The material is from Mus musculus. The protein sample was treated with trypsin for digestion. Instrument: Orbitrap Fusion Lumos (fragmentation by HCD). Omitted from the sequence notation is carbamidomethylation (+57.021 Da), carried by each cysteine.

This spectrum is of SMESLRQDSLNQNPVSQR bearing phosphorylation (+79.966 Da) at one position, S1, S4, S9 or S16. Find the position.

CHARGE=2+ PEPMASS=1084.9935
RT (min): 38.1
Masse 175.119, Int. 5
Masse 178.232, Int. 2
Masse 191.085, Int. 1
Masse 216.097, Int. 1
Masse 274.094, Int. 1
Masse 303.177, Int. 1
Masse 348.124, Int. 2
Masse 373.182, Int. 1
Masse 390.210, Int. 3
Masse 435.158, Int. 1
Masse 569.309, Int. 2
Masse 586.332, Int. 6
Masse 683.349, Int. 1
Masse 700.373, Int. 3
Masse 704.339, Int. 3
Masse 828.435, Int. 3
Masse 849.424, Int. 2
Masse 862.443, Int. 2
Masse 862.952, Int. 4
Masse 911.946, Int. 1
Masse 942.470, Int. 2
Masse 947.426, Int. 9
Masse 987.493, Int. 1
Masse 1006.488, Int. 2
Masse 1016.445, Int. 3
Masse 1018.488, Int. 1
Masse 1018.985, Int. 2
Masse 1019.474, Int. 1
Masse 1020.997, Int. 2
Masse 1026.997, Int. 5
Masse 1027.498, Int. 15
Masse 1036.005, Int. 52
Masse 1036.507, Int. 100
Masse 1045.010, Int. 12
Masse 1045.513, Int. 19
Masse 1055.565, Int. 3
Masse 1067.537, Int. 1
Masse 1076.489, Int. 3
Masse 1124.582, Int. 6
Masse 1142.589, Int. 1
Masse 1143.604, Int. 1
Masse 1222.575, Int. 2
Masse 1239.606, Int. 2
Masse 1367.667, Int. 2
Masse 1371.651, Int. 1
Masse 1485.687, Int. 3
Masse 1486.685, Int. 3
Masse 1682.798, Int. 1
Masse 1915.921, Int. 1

b6 at 704.339, b8 at 947.426 and y10 at 1222.575: consistent with S9, not with S4. When tested against y3 at 390.210, y5 at 586.332 and y6 at 700.373, the placement at S9 holds and the placement at S16 does not. It is S9, and not S1, that fits b6 at 704.339, b8 at 947.426 and y10 at 1222.575. The residue carrying it is S9: SMESLRQDS[Phospho]LNQNPVSQR.

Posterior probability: 99%
Matched peaks:
y1: 175.119
y2: 303.177
y3: 390.210
y5: 586.332
y6: 700.373
y7: 828.435
y8: 942.470
y9: 1055.565
y10: 1222.575
b3: 348.124
b4: 435.158
b6: 704.339
b8: 947.426
y3-NH3: 373.182
y5-NH3: 569.309
y6-NH3: 683.349
y10-H3PO4: 1124.582
y11-H3PO4: 1239.606
y12-H3PO4: 1367.667
y15-H3PO4^2: 862.443
b9-H3PO4: 1016.445
b12-H3PO4: 1371.651
b13-H3PO4: 1485.687
a2: 191.085
prec-H3PO4^2: 1036.005
prec-NH3^2: 1076.489
internal-SQ: 216.097
y15-H3PO4^2 isotope: 862.952
prec-H3PO4^2 isotope: 1036.507
b13-H3PO4 isotope: 1486.685